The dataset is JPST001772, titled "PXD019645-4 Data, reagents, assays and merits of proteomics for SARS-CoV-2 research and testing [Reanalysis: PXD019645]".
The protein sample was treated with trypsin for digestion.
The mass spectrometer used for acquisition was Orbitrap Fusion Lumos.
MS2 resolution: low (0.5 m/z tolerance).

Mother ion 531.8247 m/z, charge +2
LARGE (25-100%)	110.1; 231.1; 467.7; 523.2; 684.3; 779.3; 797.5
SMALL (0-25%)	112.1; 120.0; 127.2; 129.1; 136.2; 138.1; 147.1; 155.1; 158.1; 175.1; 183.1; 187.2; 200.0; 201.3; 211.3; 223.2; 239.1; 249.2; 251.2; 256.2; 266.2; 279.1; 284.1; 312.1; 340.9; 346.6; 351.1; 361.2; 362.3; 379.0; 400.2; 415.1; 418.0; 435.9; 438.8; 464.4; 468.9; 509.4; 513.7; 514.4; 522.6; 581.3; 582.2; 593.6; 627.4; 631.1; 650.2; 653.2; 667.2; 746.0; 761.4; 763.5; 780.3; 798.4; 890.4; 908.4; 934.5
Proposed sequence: KHIGPLLER (very strong)
Modified residues: none
Intensity explained: 53%
Backbone bonds with an ion: 5 of 8
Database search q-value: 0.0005
Measured neutral mass: 1061.635 Da
Order not shown by the fragments: P5-E8
Fragment annotation: y1 175.1, y5 627.4, y6 684.3, y7 797.5, y8 934.5, y8++ 467.7, b2 266.2, y1-NH3 158.1, y3-NH3 400.2, b2-NH3 249.2, b3-H2O 361.2, prec-H2O++ 523.2, imm(H) 110.1, y7 13C 798.4